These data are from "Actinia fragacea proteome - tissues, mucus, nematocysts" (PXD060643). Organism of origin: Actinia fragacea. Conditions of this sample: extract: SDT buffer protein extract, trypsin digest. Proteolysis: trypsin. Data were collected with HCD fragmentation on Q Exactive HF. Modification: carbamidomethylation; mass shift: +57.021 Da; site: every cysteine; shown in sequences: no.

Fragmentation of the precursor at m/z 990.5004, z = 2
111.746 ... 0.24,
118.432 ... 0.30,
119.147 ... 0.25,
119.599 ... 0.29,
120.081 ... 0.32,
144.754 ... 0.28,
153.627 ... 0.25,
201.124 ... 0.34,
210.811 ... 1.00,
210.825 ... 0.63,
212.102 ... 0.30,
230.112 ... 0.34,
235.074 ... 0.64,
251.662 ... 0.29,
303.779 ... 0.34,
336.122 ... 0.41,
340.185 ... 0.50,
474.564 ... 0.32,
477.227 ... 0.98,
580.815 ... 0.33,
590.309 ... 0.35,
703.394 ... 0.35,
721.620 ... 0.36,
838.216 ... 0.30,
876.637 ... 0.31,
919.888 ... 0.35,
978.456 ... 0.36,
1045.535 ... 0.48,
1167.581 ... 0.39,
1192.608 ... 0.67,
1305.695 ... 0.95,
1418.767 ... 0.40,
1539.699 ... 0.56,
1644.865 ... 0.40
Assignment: SM[+15.9949]TPEILFDNIIITNDK
Confidence in the match: confident, 99%
Modifications: oxidation on M2
Formula: C87H142N20O30S
Calculated mass: 1978.9921 Da
Precursor error: -3.0 ppm
Matched intensity: 44%
Bond coverage: 9 of 16
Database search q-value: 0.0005
Protein: Calnexin-like (LOC116292589, A0A6P8HHA9)
Residues: 443-459
Measured neutral mass: 1978.986 Da
Explained peaks: y4 = 477.227, y5 = 590.309, y6 = 703.394, y9 = 1045.535, y10 = 1192.608, y11 = 1305.695, y12 = 1418.767, y14 = 1644.865, b2 = 235.074, b3 = 336.122, PEI internal = 340.185, immonium F = 120.081